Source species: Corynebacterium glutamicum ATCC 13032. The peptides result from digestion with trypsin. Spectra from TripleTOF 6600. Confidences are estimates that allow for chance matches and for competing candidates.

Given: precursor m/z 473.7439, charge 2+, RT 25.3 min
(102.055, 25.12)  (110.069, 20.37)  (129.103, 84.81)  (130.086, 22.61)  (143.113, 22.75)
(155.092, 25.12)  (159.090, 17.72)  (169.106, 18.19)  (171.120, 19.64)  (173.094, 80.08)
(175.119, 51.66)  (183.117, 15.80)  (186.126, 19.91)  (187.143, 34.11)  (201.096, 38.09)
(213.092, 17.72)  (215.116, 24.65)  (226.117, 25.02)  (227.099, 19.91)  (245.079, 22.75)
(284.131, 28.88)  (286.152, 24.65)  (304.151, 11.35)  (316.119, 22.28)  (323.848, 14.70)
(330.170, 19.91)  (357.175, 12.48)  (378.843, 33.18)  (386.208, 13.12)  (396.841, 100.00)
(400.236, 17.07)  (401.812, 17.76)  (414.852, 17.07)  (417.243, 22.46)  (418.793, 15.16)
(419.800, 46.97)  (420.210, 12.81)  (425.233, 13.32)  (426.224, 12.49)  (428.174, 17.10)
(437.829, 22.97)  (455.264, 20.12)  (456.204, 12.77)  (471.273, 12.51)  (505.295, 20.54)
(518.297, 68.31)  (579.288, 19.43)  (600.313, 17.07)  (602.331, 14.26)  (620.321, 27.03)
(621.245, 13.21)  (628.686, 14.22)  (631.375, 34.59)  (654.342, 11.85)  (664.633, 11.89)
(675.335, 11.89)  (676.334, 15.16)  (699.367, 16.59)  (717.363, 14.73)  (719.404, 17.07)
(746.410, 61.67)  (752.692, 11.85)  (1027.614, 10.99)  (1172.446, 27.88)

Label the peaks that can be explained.
y1 +R 175.119, y3 +IE 417.243, y4 +T 518.297, y5 +I 631.375, y6 +D 746.410, b3 +AED 316.119, y2-H2O 286.152, a2 173.094, DIT internal 330.170, imm. E 102.055

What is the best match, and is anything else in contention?
AEDITIER - very strong, 99%

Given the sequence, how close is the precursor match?
Theory gives m/z 473.7456; the error is then -3.7 ppm.

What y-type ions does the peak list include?
y1, y3, y4, y5 and y6.